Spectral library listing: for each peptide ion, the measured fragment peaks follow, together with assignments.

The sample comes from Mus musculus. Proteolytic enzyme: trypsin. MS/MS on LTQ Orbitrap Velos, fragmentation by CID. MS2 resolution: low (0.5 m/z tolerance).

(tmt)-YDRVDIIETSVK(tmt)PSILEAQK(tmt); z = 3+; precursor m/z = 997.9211
376.27   11 (y1)
531.27   21
605.38   13
704.44   12 (y4)
829.24   18
846.40   10
879.85   15
891.75   14
911.94   12
939.70   50 (b12²⁺)
940.45   16
944.17   19
945.72   14
946.97   23
970.66   15
975.38   14
976.29   28
977.43   10
978.79   10
983.12   100
983.79   10
984.42   10
989.34   11
1016.57   11
1041.84   10
1057.38   21
1058.05   23 (y15²⁺)
1071.11   12
1075.44   15
1088.39   17 (b15²⁺)
1092.33   16
1103.43   10
1114.67   41 (y8)
1115.64   19 (y8 isotope)
1116.61   11
1118.86   25
1125.70   14
1126.70   17
1131.15   12
1134.43   10
1146.23   16
1156.43   14
1164.97   11 (y17²⁺)
1194.28   10
1209.18   20 (b17²⁺)
1210.86   12
1227.43   10
1232.60   18
1233.57   10
1234.41   11
1259.18   13
1281.11   14
1286.55   12
1317.77   12 (b9-NH3)
1390.56   33
1391.53   24
1409.59   11
1410.71   18
1412.48   10
1418.05   26
1419.11   32
1419.87   16
1464.75   16
1465.89   10
Confidence: almost certain, 99%

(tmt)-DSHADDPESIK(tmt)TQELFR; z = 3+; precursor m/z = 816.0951
345.20   2
435.42   2 (y3)
629.40   1
640.36   1
676.08   7 (y9²⁺)
677.08   1
754.53   2
755.33   7 (b5)
756.28   3 (b5 isotope)
758.85   1
764.49   2
776.90   1
780.29   4
781.11   2
789.32   100 (y11²⁺)
790.69   7
793.59   3 (y6)
794.68   2
796.66   5
798.51   1
799.87   8
800.97   2
802.06   2
804.32   3
805.10   1
807.53   3
808.60   1
846.68   9 (y12²⁺)
847.48   2
852.42   2 (b6-H2O)
854.35   1
870.36   34 (b6)
871.35   16 (b6 isotope)
872.32   3
904.31   1
926.35   1
939.98   1
1006.39   1
1007.13   2
1051.86   4 (y16²⁺)
1109.47   1
1136.29   1
1137.05   2
1138.79   1
1144.81   2
1145.78   7
1146.75   4
Confidence: almost certain, 99%